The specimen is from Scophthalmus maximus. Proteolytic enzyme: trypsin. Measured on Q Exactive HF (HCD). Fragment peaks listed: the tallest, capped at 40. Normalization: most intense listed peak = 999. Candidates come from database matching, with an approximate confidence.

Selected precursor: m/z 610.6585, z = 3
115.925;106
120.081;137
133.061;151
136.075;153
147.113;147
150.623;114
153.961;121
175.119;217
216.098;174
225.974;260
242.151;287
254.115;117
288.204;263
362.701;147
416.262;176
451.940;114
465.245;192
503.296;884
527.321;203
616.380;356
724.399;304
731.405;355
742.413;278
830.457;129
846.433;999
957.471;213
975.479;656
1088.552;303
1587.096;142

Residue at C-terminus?
Arginine (R).

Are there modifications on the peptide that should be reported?
No, none to report.

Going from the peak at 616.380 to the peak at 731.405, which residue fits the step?
The gap equals 115.025 and corresponds to aspartate (D), which has a residue mass of 115.027.

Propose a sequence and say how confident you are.
LQATLSQLEDDLSQLR
ID confidence: high

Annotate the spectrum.
y1 175.119, int. SQ 216.098, b2 242.151, y2 288.204, y3 416.262, y4 503.296, b5 527.321, y5 616.380, b7-H2O 724.399, y6 731.405, b7 742.413, y7 846.433, y8-H2O 957.471, y8 975.479, y9 1088.552

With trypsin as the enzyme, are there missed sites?
Zero.

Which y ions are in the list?
y1, y2, y3, y4, y5, y6, y7, y8 and y9.